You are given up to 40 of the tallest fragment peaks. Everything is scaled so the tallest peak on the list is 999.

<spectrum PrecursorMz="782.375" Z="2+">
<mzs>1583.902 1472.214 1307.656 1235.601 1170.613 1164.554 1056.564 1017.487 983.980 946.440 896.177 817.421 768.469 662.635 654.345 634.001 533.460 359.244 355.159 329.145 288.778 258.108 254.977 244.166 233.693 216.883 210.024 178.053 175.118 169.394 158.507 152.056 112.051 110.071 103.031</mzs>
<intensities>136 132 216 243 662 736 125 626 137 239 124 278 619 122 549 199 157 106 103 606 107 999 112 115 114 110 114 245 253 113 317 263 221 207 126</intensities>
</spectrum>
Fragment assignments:
y2: 244.166
b3: 258.108
b4: 329.145
y7: 817.421
y9: 1017.487
y10: 1164.554
y11: 1235.601
Sequence: AADAAFAEWGQTTPK, 0.90
Calculated monoisotopic mass: 1562.7365 Da | Explained intensity: 38% | Cleavages seen: 6 of 14 | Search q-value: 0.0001 | Order not fixed by the main ion series: A1-D3, A7-E8, W9-T13, P14-K15

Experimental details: organism=Escherichia coli. The study asks which proteins localize E. coli mRNAs to the cell poles. Polar transcripts tagged with MS2 binding sites, or an untagged binding-site control, were expressed in a minicell-producing strain. Proteins bound to MS2-GFP were pulled down from purified minicells with anti-GFP and identified by LC-MS/MS. Sample conditions: strain: chi1488 (minicell-producing); material: minicells (cell poles); extract: anti-GFP pull-down of MS2-GFP-bound RNA, on-bead tryptic digest. Digest: trypsin. Instrument for these spectra: Q Exactive Plus. Fragment m/z values are singly charged equivalents where a charge could be assigned, and as recorded otherwise.